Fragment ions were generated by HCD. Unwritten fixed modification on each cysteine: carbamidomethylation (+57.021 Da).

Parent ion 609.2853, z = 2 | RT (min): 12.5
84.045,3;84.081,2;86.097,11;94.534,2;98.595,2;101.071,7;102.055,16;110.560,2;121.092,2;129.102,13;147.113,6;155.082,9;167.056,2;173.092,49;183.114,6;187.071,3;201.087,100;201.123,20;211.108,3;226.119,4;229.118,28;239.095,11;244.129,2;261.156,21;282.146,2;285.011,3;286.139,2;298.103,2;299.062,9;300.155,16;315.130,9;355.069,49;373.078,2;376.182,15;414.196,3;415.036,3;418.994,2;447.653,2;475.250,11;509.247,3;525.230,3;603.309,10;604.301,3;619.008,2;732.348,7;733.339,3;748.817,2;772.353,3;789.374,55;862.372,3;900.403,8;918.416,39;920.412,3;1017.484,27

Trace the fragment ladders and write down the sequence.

The 2+ precursor ion, m/z 609.2853, has neutral mass 1216.556 Da.

For the y series, read from the C-terminus and start from water plus a proton (19.018):
y1 147.113: +128.095 = K
y2 261.156: +114.043 = N
y3 376.182: +115.026 = D
y4 475.250: +99.068 = V
y5 603.309: +128.059 = Q
y6 732.348: +129.039 = E
y7 789.374: +57.026 = G
y8 918.416: +129.042 = E
y9 1017.484: +99.068 = V
Taking the last y ion from MH+ leaves 200.08 = maybe A + E; order not shown

Series: b; read from: N-terminus; start: a proton (1.007):
b2 201.087: +200.080 = maybe A + E; order not shown
b3 300.155: +99.068 = V

What the steps support is [gap 200.080]VEGEQVDNK; they leave the rest open.

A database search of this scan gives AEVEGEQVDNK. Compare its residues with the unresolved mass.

AE weighs 200.080, for the gap of 200.080.
Total: 1216.557 Da calculated, 1216.556 Da from the precursor.

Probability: 99%
What each peak is: 201.087 = b2; 789.374 = y7; 173.092 = a2; 918.416 = y8; 229.118 = EV internal; 1017.484 = y9; 261.156 = y2; 201.123 = EV-28 internal; 300.155 = b3; 102.055 = imm(E); 376.182 = y3; 129.102 = y1-18; 475.250 = y4; 603.309 = y5; 315.130 = GEQ internal; 900.403 = y8-18; 732.348 = y6; 101.071 = imm(Q); 147.113 = y1; 84.045 = imm(E-18); 211.108 = EV-18 internal; 772.353 = y7-17; 187.071 = EG internal; 509.247 = y9^2+; 414.196 = GEQV internal; 84.081 = imm(K-17); 286.139 = VEG internal; 244.129 = y2-17; 282.146 = b3-18